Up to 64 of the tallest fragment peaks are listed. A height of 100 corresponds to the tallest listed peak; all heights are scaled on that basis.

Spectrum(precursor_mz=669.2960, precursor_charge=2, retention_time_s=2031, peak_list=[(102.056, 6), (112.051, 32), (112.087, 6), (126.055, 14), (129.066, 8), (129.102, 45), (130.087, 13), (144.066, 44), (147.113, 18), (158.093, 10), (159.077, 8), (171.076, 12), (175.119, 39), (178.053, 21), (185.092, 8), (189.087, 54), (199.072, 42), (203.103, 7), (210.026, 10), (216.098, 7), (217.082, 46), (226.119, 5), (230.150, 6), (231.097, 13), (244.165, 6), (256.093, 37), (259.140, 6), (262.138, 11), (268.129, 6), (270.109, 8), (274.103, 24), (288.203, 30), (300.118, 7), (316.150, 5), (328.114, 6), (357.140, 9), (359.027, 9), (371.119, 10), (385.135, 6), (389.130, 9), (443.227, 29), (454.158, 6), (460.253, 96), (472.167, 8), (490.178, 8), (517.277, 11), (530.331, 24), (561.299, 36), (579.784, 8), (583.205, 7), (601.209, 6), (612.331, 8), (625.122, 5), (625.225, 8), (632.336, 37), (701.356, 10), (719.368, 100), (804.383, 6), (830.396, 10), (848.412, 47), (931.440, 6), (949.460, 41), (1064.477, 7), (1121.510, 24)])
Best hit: DTGDTESATPSTR [high]
Modified residues: none
Elemental formula: C51H84N16O26
Precursor mass error: +2.4 ppm
Order taken from the database: D1-T2, P10-T12
Annotated peaks: {"immonium E": 102.056, "immonium R-NH3": 112.087, "y1-NH3+": 158.093, "internal TG": 159.077, "y1+": 175.119, "internal PS": 185.092, "a2+": 189.087, "b2-H2O+": 199.072, "internal TE-CO": 203.103, "b2+": 217.082, "internal TE": 231.097, "b3-H2O+": 256.093, "y2-NH3+": 259.140, "b3+": 274.103, "b4-H2O+": 371.119, "b4+": 389.130, "y4-NH3+": 443.227, "y4+": 460.253, "b5-H2O+": 472.167, "b5+": 490.178, "y5+": 561.299, "b6-H2O+": 601.209, "y6+": 632.336, "y7-H2O+": 701.356, "y7+": 719.368, "y8-H2O+": 830.396, "y8+": 848.412, "y9-H2O+": 931.440, "y9+": 949.460, "y10+": 1064.477, "y11+": 1121.510}

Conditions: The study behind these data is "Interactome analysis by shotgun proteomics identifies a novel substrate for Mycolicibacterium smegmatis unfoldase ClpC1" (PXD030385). The specimen is from Mycolicibacterium smegmatis MC2 155. Experimental condition: strain: MC2155; treatment: anti-FLAG co-immunoprecipitation. Proteins were proteolysed with trypsin. The peptides were measured on Q Exactive.